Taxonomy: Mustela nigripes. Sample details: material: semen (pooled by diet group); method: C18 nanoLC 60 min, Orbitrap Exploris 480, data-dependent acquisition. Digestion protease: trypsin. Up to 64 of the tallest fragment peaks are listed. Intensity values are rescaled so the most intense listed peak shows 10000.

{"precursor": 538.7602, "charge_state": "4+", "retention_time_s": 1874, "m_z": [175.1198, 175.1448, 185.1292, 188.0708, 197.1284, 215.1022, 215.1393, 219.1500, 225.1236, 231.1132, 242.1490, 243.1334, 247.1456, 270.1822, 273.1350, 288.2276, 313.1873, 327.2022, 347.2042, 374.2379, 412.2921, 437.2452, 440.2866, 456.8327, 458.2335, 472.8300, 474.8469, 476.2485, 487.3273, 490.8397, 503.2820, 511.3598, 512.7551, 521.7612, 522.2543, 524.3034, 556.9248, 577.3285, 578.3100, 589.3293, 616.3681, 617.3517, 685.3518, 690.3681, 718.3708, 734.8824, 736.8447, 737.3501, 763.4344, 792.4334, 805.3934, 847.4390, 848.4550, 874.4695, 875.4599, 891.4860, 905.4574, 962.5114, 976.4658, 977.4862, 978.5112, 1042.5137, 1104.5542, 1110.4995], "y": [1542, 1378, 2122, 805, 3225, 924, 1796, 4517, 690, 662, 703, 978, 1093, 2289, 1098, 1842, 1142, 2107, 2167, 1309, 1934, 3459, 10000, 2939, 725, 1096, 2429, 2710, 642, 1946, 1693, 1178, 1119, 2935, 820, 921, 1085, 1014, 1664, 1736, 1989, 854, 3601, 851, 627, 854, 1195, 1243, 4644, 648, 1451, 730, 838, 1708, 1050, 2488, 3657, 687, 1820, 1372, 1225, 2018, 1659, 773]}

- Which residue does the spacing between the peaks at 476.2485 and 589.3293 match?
  Between the peaks lies a gap of 113.0808, matching leucine or isoleucine (L/I), for which the residue mass is 113.0841.

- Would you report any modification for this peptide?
  No reportable modification.

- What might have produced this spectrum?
  * ELNWDDFKKEEELETAR 0.99

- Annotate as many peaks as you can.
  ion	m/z
y1	175.12
y3	347.20
y4	476.25
y5	589.33
y6	718.37
y8	976.47
y9	1104.55
y11²⁺	690.37
y13²⁺	805.39
b2	243.13
y4-H2O	458.23
b2-H2O	225.12
a2	215.14
Probable second peptide in the scan: ALQFLEQVK, charge 2, m/z 538.31; its peaks: b2 185.13, b3 313.19, y3 374.24, y4 503.28, y5 616.37, y6 763.43